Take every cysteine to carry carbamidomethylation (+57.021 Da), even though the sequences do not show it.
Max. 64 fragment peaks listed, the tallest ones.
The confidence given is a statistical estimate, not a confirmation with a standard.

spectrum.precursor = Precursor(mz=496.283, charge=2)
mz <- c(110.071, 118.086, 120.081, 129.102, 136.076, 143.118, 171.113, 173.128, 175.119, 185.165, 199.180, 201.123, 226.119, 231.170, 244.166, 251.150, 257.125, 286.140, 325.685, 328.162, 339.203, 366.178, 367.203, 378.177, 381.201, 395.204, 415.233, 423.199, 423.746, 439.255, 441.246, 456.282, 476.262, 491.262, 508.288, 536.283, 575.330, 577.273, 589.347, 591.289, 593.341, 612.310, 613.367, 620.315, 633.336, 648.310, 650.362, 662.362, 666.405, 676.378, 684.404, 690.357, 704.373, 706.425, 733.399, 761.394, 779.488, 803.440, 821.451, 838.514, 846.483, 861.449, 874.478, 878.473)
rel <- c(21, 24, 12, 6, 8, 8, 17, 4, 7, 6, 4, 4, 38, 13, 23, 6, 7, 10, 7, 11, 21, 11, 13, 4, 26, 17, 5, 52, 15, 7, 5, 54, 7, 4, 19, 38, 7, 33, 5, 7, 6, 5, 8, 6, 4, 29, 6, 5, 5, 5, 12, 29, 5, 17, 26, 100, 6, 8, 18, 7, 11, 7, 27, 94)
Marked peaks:
y1 +V	118.086
y2 +I	231.170
y4 +PQ	456.282
y5 +H	593.341
y6 +L	706.425
y7 +D	821.451
y8 +G	878.473
b2 +IG	171.113
b3 +D	286.140
b5 +LH	536.283
b6 +P	633.336
b7 +Q	761.394
b7^2	381.201
b8 +I	874.478
y4-17	439.255
y7-18	803.440
y8-17	861.449
a2	143.118
a5	508.288
a7	733.399
a8	846.483
internal-PQ	226.119
internal-LH	251.150
internal-PQI	339.203
internal-DLH	366.178
internal-GDLH	423.199
internal-LHPQ	476.262
H immonium	110.071
Best match: IGDLHPQIV 0.99
Share of listed intensity explained: 67%
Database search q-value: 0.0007
Source protein: Collagen alpha-3(VI) chain (COL6A3, P12111)
Protein positions: 1002-1010
Specificity: one end was not made by the enzyme
Stretches of unproven order: none

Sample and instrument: Species of origin: Homo sapiens. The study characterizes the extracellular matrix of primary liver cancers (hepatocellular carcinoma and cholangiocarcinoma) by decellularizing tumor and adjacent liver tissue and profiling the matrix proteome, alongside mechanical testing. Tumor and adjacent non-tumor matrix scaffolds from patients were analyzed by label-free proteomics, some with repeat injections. Proteins were cut into peptides with trypsin. Instrument: Orbitrap Fusion Lumos, HCD.